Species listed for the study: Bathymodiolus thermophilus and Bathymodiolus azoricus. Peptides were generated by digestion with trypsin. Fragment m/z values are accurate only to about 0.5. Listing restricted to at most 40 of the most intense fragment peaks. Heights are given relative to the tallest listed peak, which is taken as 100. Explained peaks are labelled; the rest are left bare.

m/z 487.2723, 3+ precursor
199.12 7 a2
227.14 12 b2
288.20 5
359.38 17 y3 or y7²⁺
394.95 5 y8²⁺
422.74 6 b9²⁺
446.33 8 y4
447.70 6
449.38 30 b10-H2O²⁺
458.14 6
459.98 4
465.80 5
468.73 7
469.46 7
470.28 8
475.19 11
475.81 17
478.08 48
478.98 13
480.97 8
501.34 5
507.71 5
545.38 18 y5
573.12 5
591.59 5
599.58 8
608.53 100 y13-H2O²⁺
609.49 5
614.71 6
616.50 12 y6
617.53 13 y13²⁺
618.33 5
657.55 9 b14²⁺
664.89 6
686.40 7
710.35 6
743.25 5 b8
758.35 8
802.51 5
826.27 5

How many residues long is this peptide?
15 residues.

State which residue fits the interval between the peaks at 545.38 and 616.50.
gap=71.12; residue=alanine (A); residue mass=71.04

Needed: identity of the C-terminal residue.
Lysine (K).

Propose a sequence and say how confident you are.
ILADDGSATAVSVIK 99%

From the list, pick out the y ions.
y4, y5, y6, y8 and y13.

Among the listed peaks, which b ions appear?
b2, b8, b9 and b14.

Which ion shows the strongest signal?
That's y13-H2O²⁺ at m/z 608.53, in other words the last 13 residues (ADDGSATAVSVIK), charge 2+ after loss of water.

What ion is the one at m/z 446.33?
Peak at m/z 446.33, assigned y4: the last 4 residues (SVIK), charge 1+.